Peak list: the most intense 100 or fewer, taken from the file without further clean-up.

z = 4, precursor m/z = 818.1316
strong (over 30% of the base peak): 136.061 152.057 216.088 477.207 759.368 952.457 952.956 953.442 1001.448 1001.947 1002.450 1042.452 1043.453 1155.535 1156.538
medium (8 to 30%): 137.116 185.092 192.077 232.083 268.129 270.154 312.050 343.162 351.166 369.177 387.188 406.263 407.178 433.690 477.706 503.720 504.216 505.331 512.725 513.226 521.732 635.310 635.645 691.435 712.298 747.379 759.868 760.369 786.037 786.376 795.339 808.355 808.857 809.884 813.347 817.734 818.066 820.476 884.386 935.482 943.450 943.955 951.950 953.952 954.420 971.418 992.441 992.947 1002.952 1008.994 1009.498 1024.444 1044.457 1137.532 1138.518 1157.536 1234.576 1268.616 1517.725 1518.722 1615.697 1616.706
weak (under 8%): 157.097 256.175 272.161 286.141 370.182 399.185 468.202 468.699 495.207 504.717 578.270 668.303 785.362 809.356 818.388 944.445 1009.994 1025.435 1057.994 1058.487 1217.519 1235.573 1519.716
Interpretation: NK[Label:13C(6)15N(2)]DSGSDTASAIIPSTTPSVDS[Phospho]DDESVVK[Label:13C(6)15N(2)]DK[Label:13C(6)15N(2)] (confidence 0.95); alternatively NK[Label:13C(6)15N(2)]DSGSDTASAIIPSTTPS[Phospho]VDSDDESVVK[Label:13C(6)15N(2)]DK[Label:13C(6)15N(2)] (confidence 0.05)
The site of the modification is ambiguous.
PTMs: a heavy SILAC label on K2, phosphorylation on S22, a heavy SILAC label on K29 and a heavy SILAC label on K31; Calculated monoisotopic mass: 3268.4934 Da; Mass error: +1.2 ppm; Explained intensity: 66%; Cleavages seen: 14 of 30; Neutral mass: 3268.497 Da; Residues the ladder does not order: N1-D7, P14-T17, P18-D21, S22-D24, S26-V27, D30-K31
Fragment matches, assuming the first: 270.154 y2+, 406.263 y3+, 505.331 y4+, 691.435 y6+, 820.476 y7+, 1217.519 y10+, 1615.697 y14+, 808.355 y14++, 1001.448 y18++, 1057.994 y19++, 712.298 b7+, 813.347 b8+, 407.178 b8++, 884.386 b9+, 971.418 b10+, 1042.452 b11+, 521.732 b11++, 1155.535 b12+, 578.270 b12++, 1268.616 b13+, 137.116 y1-H2O+, 1234.576 y11-H3PO4+, 1517.725 y14-H3PO4+, 759.368 y14-H3PO4++, 809.884 y15-H3PO4++, 952.457 y18-H3PO4++, 992.441 y18-H2O++, 1008.994 y19-H3PO4++, 795.339 b8-H2O+, 433.690 b9-H2O++, 477.207 b10-H2O++, 1024.444 b11-H2O+, 1025.435 b11-NH3+, 512.725 b11-H2O++, 1137.532 b12-H2O+, 1138.518 b12-NH3+, 785.362 a8+, 157.097 internal PS-CO, 185.092 internal PS, 268.129 internal PST-H2O, 272.161 internal SAI, 286.141 internal PST, 387.188 internal PSTT, 399.185 internal PSVD, 477.706 b10-H2O++ 13C, 513.226 b11-H2O++ 13C, 759.868 y14-H3PO4++ 13C, 760.369 y14-H3PO4++ 13C2, 808.857 y14++ 13C, 809.356 y14++ 13C2, 952.956 y18-H3PO4++ 13C, 992.947 y18-H2O++ 13C, 1001.947 y18++ 13C, 1002.450 y18++ 13C2, 1002.952 y18++ 13C3, 1009.498 y19-H3PO4++ 13C, 1009.994 y19-H3PO4++ 13C2, 1043.453 b11+ 13C, 1044.457 b11+ 13C2, 1058.487 y19++ 13C, 1156.538 b12+ 13C, 1157.536 b12+ 13C2, 1235.573 y11-H3PO4+ 13C, 1518.722 y14-H3PO4+ 13C, 1519.716 y14-H3PO4+ 13C2, 1616.706 y14+ 13C

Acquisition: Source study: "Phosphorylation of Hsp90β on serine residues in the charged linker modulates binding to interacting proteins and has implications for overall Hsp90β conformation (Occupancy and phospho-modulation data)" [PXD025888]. Material from Homo sapiens was analysed. Data acquired on Orbitrap Fusion.